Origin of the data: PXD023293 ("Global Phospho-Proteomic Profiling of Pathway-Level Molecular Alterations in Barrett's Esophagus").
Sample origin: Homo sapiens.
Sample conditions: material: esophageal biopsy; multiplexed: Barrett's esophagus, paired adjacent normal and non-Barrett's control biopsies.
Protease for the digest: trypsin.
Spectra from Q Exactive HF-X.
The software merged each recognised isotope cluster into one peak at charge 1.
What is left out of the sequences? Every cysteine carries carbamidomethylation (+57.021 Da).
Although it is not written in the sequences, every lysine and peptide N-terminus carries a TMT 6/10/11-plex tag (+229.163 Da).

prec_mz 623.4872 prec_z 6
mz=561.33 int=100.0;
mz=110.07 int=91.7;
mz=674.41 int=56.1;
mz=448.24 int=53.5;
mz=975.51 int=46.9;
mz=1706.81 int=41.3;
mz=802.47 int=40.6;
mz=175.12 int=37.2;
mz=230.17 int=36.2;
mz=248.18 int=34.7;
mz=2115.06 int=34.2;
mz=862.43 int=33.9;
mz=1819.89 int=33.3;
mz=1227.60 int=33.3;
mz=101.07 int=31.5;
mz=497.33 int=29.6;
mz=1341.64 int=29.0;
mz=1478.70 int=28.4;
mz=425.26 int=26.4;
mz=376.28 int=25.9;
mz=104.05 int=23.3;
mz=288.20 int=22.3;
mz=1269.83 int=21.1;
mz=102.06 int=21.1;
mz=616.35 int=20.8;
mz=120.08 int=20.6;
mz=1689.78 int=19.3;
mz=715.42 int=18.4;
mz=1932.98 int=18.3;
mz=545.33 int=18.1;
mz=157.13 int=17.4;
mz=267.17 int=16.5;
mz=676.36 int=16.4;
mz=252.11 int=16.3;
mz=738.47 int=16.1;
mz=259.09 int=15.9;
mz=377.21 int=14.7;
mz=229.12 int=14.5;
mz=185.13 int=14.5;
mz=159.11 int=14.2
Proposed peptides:
  M[+15.9949]ALIQMGSVEEAVQALIDLHNHDLGENHHLR, very high, 99%
Mass error: -0.8 ppm
Intensity explained: 84%
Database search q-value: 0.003
From protein: Polypyrimidine tract-binding protein 1 (PTBP1, P26599)
Taxon: Homo sapiens
Ion assignments:
| m/z | ion |
|---|---|
| 101.07 | imm(Q) |
| 102.06 | imm(E) |
| 104.05 | imm(M) |
| 110.07 | imm(H) |
| 157.13 | internal AL-CO |
| 175.12 | y1 |
| 185.13 | internal AL |
| 229.12 | internal VE |
| 230.17 | cleaved tag |
| 252.11 | internal HN |
| 259.09 | internal EE |
| 288.20 | y2 |
| 377.21 | b1 |
| 425.26 | y3 |
| 448.24 | b2 |
| 497.33 | b3-CH4SO |
| 561.33 | b3 |
| 674.41 | b4 |
| 676.36 | y5 |
| 738.47 | b5-CH4SO |
| 802.47 | b5 |
| 862.43 | y7 |
| 975.51 | y8 |
| 1227.60 | y10 |
| 1341.64 | y11 |
| 1478.70 | y12 |
| 1689.78 | y14-NH3 |
| 1706.81 | y14 |
| 1819.89 | y15 |
| 1932.98 | y16 |
| 2115.06 | y18-NH3 |